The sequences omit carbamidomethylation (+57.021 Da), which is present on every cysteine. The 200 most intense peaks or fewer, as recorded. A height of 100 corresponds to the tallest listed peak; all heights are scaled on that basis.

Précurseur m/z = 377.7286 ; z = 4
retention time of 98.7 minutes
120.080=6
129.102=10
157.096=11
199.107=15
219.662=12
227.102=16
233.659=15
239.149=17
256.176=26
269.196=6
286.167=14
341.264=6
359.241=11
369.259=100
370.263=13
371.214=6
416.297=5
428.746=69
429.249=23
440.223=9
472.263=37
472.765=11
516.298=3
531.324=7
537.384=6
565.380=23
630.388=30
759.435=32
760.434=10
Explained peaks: 120.080 (b2-NH3^2+), 129.102 (y1-H2O), 199.107 (int PE-CO), 227.102 (int PE), 233.659 (b4^2+), 239.149 (b2-NH3), 256.176 (b2), 286.167 (y7^3+), 341.264 (a3), 369.259 (b3), 370.263 (b3 13C), 371.214 (y6-H2O^2+), 416.297 (y3), 428.746 (y7^2+), 429.249 (y7^2+ 13C), 472.263 (y8^2+), 472.765 (y8^2+ 13C), 531.324 (y4), 537.384 (a5), 565.380 (b5), 630.388 (y5), 759.435 (y6), 760.434 (y6 13C)
What it could be:
* VRIPVSPEVDRIK | 99%
Formula: C67H118N20O19 | Monoisotopic mass: 1506.8882 Da | From protein: Lipoyl synthase (lipA, Q88DM5) | Observed mass: 1506.885 Da | Order not fixed by the main ion series: V1-R2, R11-K13

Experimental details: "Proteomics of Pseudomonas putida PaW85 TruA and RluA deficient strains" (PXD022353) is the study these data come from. The sample is from Pseudomonas putida KT2440. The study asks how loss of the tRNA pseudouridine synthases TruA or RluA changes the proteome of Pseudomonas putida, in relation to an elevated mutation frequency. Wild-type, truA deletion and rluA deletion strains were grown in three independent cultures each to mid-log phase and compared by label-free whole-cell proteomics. Recorded for this sample: strain: PaW85 (KT2440 isogenic); material: whole cells; genotype: rluA deletion; medium: M9 glucose + casamino acids; time: mid-log phase. The digesting enzyme was trypsin. The spectra were recorded on LTQ Orbitrap XL.